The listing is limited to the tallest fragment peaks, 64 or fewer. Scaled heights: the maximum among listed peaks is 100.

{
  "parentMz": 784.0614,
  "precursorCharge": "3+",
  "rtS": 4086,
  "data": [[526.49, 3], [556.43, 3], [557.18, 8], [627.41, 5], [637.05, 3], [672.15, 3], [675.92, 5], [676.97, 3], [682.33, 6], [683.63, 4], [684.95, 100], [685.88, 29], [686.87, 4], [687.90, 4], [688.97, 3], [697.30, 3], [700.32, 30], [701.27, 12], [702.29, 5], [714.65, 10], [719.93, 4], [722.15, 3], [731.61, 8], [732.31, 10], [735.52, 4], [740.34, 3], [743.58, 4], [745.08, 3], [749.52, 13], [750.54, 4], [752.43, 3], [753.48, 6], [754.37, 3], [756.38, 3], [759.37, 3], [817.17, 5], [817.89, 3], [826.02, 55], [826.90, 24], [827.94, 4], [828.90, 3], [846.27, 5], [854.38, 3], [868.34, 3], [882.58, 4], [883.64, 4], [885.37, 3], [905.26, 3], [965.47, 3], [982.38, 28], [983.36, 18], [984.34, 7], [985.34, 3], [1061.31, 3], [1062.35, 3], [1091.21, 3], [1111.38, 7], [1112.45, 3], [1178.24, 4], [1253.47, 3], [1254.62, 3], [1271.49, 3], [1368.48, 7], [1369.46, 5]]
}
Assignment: TGK[Label:13C(6)15N(2)]EYIPGQPPLSQSSDSSPTR[Label:13C(6)15N(4)]
Match probability: 99%
Alternative assignments: -
PTMs: a heavy SILAC label on K3 and a heavy SILAC label on R22; Chemical formula: C87[13C]12H158N22[15N]6O37; Theoretical neutral mass: 2349.1567 Da; Error: +2.4 ppm; Matched intensity: 53%; Protein: Bifunctional glutamate/proline--tRNA ligase (EPRS1, P07814); Species: Homo sapiens; Observed mass: 2349.162 Da
Fragment assignments: 557.18 = y5, 672.15 = y6, 684.95 = y13^2+, 700.32 = b6, 701.27 = b6 iso1, 759.37 = y7, 826.02 = y16^2+, 846.27 = y8, 854.38 = b8, 982.38 = b9, 983.36 = b9 iso1, 1061.31 = y10, 1271.49 = y12, 1368.48 = y13, 1369.46 = y13 iso1

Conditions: This sample is of Homo sapiens origin. The protein sample was treated with trypsin for digestion. Acquired on LTQ Orbitrap Velos with CID. Fragment m/z values are accurate only to about 0.5.